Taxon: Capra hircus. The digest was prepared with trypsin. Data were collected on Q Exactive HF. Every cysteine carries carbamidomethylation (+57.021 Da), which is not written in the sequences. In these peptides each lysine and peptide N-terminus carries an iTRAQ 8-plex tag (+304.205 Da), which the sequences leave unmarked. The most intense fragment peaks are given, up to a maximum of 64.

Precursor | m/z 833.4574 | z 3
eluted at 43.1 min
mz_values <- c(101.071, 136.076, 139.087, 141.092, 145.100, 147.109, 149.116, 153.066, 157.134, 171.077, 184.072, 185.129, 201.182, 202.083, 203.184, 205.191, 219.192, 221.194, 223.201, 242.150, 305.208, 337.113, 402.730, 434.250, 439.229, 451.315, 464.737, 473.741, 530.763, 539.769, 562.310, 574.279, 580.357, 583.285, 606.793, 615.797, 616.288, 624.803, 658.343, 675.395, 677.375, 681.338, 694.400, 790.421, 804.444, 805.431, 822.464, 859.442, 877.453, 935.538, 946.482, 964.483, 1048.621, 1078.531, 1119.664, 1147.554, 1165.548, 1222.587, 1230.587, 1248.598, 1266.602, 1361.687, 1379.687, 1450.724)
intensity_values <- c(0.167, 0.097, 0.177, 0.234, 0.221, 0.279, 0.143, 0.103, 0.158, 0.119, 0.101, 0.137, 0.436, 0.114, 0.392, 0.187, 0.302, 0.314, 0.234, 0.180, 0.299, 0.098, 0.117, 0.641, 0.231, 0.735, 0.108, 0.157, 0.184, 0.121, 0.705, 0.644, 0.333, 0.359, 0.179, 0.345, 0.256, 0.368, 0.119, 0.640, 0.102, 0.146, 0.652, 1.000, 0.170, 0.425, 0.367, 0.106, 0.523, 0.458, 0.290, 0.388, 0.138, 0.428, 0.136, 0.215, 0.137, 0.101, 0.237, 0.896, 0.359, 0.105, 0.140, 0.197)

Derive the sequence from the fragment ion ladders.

Taking the precursor at m/z 833.4574 with its charge of 3+, we get a neutral mass of 2497.350 Da.

Reading the y ions from the C-terminus, with water plus a proton (19.018) as the start:
y1 451.315: +432.297 = K(+304.21)
y2 580.357: +129.042 = E
y3 694.400: +114.043 = N
y4 822.464: +128.064 = Q
y5 935.538: +113.074 = L/I
y6 1048.621: +113.083 = L/I
y7 1119.664: +71.043 = A
Mass difference, last y ion to MH+: 1378.69 = an open gap

Reading from the N-terminal end, the b series starts at a proton (1.007):
b1 434.250: +433.243 = E with the terminal +304.21
b2 562.310: +128.060 = Q
b3 675.395: +113.085 = L/I
b4 790.421: +115.026 = D
b5 877.453: +87.032 = S
b6 964.483: +87.030 = S
b7 1078.531: +114.048 = N
b8 1165.548: +87.017 = S
b9 1266.602: +101.054 = T
b10 1379.687: +113.085 = L/I
b11 1450.724: +71.037 = A

The matching peptide is EQLDSSNSTIAILQNEK; 2497.349 Da is its calculated mass. Telling L from I takes more than these masses.

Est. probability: 0.99
Assigned peaks: imm(Q) at 101.071; IA-CO internal at 157.134; SN-H2O internal at 184.072; IA internal at 185.129; SN internal at 202.083; QL internal at 242.150; intact tag at 305.208; y4-H2O++ at 402.730; b1 at 434.250; y1 at 451.315; b2 at 562.310; y2 at 580.357; b3 at 675.395; y3-NH3 at 677.375; y3 at 694.400; b4 at 790.421; y4-H2O at 804.444; y4-NH3 at 805.431; y4 at 822.464; b5-H2O at 859.442; b5 at 877.453; y5 at 935.538; b6-H2O at 946.482; b6 at 964.483; y6 at 1048.621; b7 at 1078.531; y7 at 1119.664; b8-H2O at 1147.554; b8 at 1165.548; b9-H2O at 1248.598; b9 at 1266.602; b10-H2O at 1361.687; b10 at 1379.687; b11 at 1450.724